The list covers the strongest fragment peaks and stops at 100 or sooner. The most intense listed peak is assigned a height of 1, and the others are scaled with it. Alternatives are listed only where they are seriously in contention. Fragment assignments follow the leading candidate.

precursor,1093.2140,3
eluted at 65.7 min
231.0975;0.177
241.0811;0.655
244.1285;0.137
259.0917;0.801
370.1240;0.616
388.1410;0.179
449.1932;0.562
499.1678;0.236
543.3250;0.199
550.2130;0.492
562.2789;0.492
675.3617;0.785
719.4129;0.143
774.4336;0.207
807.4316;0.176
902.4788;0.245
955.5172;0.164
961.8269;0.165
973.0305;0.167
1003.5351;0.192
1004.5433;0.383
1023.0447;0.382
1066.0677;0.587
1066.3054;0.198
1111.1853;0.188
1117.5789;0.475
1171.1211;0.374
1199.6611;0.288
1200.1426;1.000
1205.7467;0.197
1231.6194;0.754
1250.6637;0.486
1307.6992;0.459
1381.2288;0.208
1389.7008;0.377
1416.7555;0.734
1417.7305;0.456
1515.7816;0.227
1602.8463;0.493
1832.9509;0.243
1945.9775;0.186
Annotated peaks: 449.1932 y3, 562.2789 y4, 675.3617 y5, 774.4336 y6, 902.4788 y7, 1003.5351 y8, 1117.5789 y9, 1231.6194 y10, 1417.7305 y11, 1832.9509 y15, 1945.9775 y16, 1023.0447 y17 2+, 1200.1426 y21 2+, 1250.6637 y22 2+, 1307.6992 y23 2+, 1381.2288 y24 2+, 259.0917 b2, 388.1410 b3, 241.0811 b2-H2O, 370.1240 b3-H2O, 499.1678 b4-H2O, 231.0975 a2
Candidate: EEEEFNTGPLSVLTQSVK(cm)NNTQVLINC(cam)R [75%]
Precursor neutral mass: 3276.620 Da

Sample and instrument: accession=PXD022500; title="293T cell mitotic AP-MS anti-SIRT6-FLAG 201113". The specimen is from Homo sapiens. Sample details: strain: HEK293T; material: cells; treatment: paclitaxel (mitotic arrest); time: mitosis; medium: DMEM with 10% fetal bovine serum; extract: anti-FLAG immunoprecipitation, in-gel digest. Enzyme used for proteolysis: trypsin. MS/MS on Q Exactive HF, fragmentation by HCD.